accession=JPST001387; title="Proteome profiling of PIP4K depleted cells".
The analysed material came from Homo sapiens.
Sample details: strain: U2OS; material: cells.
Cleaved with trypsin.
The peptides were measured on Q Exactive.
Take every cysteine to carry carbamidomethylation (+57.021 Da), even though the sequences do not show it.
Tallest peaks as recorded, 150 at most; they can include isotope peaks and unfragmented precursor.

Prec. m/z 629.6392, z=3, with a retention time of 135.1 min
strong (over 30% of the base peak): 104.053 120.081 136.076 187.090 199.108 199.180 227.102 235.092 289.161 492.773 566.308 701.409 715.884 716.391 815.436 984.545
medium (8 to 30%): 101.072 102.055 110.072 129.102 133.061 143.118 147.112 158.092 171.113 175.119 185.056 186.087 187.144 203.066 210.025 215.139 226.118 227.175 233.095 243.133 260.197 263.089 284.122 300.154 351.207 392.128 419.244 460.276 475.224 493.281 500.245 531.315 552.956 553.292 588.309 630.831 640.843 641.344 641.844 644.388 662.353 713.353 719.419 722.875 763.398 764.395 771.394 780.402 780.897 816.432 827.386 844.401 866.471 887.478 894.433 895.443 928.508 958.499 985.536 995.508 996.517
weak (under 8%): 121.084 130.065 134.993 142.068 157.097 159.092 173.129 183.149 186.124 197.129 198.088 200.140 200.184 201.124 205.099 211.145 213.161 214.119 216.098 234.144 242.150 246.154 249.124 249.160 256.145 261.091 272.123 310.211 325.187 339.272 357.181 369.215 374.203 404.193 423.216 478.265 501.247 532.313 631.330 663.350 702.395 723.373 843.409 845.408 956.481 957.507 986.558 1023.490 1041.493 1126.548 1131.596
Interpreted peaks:
| m/z | ion |
|---|---|
| 175.119 | y1 |
| 419.244 | y3 |
| 644.388 | y5 |
| 701.409 | y6 |
| 351.207 | y6²⁺ |
| 887.478 | y7 |
| 984.545 | y8 |
| 492.773 | y8²⁺ |
| 1131.596 | y9 |
| 566.308 | y9²⁺ |
| 715.884 | y12²⁺ |
| 780.402 | y13²⁺ |
| 552.956 | y14³⁺ |
| 158.092 | y1-NH3 |
| 771.394 | y13-H2O²⁺ |
| 203.066 | a2 |
| 284.122 | internal PEG |
| 300.154 | internal EGL |
| 102.055 | imm. E |
| 120.081 | imm. F |
| 159.092 | imm. W |
| 121.084 | imm. F iso1 |
| 553.292 | y14³⁺ iso1 |
| 716.391 | y12²⁺ iso1 |
| 780.897 | y13²⁺ iso1 |
Leading candidate: DDPEGLEFPWGPKPFR
Assignment confidence: 99%
Competing matches: -
PTMs: none
Precursor error: -2.2 ppm
Explained intensity: 31%
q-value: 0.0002
Protein match: Nucleoredoxin (NXN, Q6DKJ4)
Position in protein: 156-171
Species: Homo sapiens
Measured neutral mass: 1885.896 Da
Order not shown by the fragments: G5-E7, P12-K13, P14-F15